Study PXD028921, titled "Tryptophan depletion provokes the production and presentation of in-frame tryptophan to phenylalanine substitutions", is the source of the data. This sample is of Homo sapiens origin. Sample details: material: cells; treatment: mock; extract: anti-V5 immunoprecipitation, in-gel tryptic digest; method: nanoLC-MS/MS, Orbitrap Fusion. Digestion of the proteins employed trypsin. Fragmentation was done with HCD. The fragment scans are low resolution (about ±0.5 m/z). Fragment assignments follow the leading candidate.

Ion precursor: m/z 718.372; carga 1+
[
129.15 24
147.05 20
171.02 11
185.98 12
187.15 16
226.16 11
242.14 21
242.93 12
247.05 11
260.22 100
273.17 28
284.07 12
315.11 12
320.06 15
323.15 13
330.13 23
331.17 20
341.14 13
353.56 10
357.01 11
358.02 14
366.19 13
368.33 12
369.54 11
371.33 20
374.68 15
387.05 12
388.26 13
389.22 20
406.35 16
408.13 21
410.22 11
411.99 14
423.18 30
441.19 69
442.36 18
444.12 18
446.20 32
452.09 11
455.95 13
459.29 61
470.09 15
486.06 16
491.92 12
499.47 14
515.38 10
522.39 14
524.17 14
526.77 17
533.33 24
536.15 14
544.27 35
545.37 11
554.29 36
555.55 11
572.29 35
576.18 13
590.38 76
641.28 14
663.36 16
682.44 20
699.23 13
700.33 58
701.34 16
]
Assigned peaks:
- y2, 260.22
- y6, 590.38
- b6-H2O, 441.19
- b6, 459.29
- prec-H2O, 700.33
- b7-H2O, 554.29
- a7, 544.27
- b7, 572.29
- y4, 446.20
- b4, 273.17
- y1-H2O or b2, 129.15
- y5, 533.33
- b5, 330.13
- y3, 389.22
- y1, 147.05
- b6-H2O iso1, 442.36
Sequence: GAGSGELK, high
Formula: C29H51N9O12; Order not fixed by the main ion series: G1-A2